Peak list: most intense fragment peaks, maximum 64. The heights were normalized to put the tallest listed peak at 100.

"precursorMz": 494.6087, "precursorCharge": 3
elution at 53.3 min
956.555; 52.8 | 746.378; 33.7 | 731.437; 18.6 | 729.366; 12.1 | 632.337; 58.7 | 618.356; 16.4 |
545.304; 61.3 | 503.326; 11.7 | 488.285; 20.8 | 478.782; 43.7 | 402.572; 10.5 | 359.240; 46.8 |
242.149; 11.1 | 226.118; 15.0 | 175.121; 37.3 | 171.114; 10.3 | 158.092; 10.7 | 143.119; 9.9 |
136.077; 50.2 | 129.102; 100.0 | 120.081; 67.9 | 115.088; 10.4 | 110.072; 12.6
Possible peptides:
1) LKYFLANSGELAR, 98%
Mods: none | Molecular formula: C68H108N18O19 | Mass error: +0.3 ppm | Share of listed intensity explained: 54% | Bond coverage: 6 of 12 | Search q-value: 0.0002 | From protein: Glucosyltransferase-S (gtfD, P49331) | Taxon: Streptococcus mutans | Measured neutral mass: 1480.804 Da | Order taken from the database: L1-A6, L11-A12
Marked peaks:
  120.081 imm(F)
  136.077 imm(Y)
  158.092 y1-NH3
  175.121 y1
  359.240 y3
  488.285 y4
  545.304 y5
  632.337 y6
  746.378 y7

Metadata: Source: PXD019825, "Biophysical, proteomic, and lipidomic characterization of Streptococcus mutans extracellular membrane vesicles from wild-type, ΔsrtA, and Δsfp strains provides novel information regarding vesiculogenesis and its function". This one is from Streptococcus mutans serotype C. The sample: material: cytoplasmic membrane; medium: Terleckyj defined medium; genotype: sfp deletion. The proteins were cleaved with trypsin. Spectrometer: Q Exactive HF.